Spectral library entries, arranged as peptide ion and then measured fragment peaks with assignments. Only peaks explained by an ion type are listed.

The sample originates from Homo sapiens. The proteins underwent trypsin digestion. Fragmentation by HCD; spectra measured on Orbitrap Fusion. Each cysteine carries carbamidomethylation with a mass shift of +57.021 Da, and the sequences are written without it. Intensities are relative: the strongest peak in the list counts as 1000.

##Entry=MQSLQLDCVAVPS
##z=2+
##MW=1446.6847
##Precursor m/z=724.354
mass/charge    RA             Ion
101.072        31             Q immonium
104.054        19             M immonium
133.044        21             C(cam) immonium
185.093        21             y2-18
203.103        1000           y2
260.107        46             b2
302.174        32             y3
311.173        14             internal QSL-18
329.182        25             internal QSL
331.146        27             internal CVA
375.136        18             internal DCV
389.151        18             internal LDC
442.213        24             b4-18
571.262        23             b5-17
588.281        43             b5
701.361        33             b6
816.392        36             b7
976.429        49             b8
1075.486       23             b9
1129.515       18             b10-17
1146.519       28             b10
$$$$
Estimated probability: 0.99